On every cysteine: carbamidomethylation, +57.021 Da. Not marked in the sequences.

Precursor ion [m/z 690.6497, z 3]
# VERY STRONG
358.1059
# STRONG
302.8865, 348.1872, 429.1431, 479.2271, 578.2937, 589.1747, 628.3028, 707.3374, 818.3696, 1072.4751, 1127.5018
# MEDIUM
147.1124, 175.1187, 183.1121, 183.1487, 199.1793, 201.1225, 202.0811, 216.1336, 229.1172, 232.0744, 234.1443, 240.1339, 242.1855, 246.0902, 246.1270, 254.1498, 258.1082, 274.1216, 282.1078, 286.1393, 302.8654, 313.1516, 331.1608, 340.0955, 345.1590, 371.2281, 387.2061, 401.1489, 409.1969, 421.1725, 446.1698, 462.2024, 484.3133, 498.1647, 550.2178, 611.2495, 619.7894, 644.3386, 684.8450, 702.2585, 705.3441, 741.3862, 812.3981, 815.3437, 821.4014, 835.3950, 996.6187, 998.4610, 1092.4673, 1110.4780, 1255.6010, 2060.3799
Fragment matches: 358.11 is b3 | 479.23 is y4 | 707.34 is y6 | 429.14 is b4 | 348.19 is y3 | 578.29 is y5 | 1072.48 is b9 | 589.17 is b5 | 1127.50 is y9 | 628.30 is y10^2 | 818.37 is y7-NH3 | 998.46 is y8 | 246.13 is int(CL-CO) | 147.11 is y1 | 835.40 is y7 | 234.14 is y2 | 702.26 is b6 | 274.12 is int(CL) | 331.16 is y3-NH3 | 821.40 is y13^2 | 1255.60 is y10 | 242.19 is int(LK) | 815.34 is b7 | 462.20 is y4-NH3 | 345.16 is int(ACL) | 684.85 is y11^2 | 387.21 is int(CLL) | 619.79 is y10-NH3^2 | 409.20 is y7-H2O^2 | 371.23 is int(LKE) | 484.31 is int(LLKE) | 232.07 is int(AC) | 741.39 is y12^2 | 812.40 is y13-H2O^2 | 246.09 is int(MN) | 258.11 is int(QE) | 216.13 is y2-H2O | 201.12 is int(EV-CO) | 401.15 is a4 | 421.17 is int(EYQ) | 202.08 is int(NS) | 229.12 is int(EV) | 1110.48 is y9-NH3 | 340.10 is b3-H2O
Peptide: [Gln->pyro-Glu]-QDMACLLKEYQEVMNSK, 0.99
Formula: C87H140N22O30S3
Share of listed intensity explained: 75%
Backbone bonds with an ion: 14 of 16
Order taken from the database: Q1-M3

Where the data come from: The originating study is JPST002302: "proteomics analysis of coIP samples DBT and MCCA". Taxon: Mus musculus. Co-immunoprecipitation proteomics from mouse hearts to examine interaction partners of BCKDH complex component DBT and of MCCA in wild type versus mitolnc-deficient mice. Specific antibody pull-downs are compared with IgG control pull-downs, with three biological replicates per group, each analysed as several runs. enzyme=trypsin. The measurements used Q Exactive as the mass spectrometer and HCD for fragmentation.